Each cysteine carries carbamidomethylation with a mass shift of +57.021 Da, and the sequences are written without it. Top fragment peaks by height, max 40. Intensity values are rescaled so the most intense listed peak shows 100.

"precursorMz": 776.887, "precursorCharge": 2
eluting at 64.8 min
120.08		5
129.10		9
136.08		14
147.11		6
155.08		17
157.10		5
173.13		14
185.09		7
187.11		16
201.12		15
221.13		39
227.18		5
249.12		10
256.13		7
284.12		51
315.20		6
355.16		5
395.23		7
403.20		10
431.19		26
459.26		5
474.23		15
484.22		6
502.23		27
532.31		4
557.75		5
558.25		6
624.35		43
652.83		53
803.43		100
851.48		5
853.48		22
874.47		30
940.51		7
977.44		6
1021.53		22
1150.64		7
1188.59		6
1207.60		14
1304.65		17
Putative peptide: TFPGEFAPSSTGQVK
Probability correct: 99%
Matched intensity: 69% | Bond coverage: 8 of 14 | Source protein: Eukaryotic translation initiation factor 3 subunit B (PRT1, A0A0F7SQ31) | Location: 286-300 | Organism: Phaffia rhodozyma | Precursor neutral mass: 1551.759 Da | Residues whose order the peaks leave open: T1-F2, P8-S10, T11-V14
Interpreted peaks:
- 147.11: y1
- 532.31: y5
- 803.43: y8
- 874.47: y9
- 1021.53: y10
- 1207.60: y12
- 1304.65: y13
- 652.83: y13++
- 249.12: b2
- 403.20: b4
- 129.10: y1-H2O
- 221.13: a2
- 155.08: internal PG
- 157.10: internal PS-CO
- 185.09: internal PS
- 256.13: internal APS
- 284.12: internal PGE
- 431.19: internal FPGE
- 502.23: internal PGEFA
- 558.25: internal PSSTGQ
- 120.08: Imm-F
Probably mixed in: SMSPPLSPPLSPQSK (2+, m/z 776.91): y4 459.26, y8 853.48, y9 940.51, y11 1150.64

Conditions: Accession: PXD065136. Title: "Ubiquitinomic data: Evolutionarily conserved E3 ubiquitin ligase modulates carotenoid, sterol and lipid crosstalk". Taxon: Phaffia rhodozyma. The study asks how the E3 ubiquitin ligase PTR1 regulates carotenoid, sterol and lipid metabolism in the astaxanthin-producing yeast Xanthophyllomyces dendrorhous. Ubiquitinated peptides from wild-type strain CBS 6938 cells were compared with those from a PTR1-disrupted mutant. Sample details: strain: CBS 6938; material: cells; time: 12 h culture; extract: K-ε-GG ubiquitin remnant peptide enrichment. The protease here was trypsin. Spectra were recorded on Q Exactive HF-X using HCD fragmentation.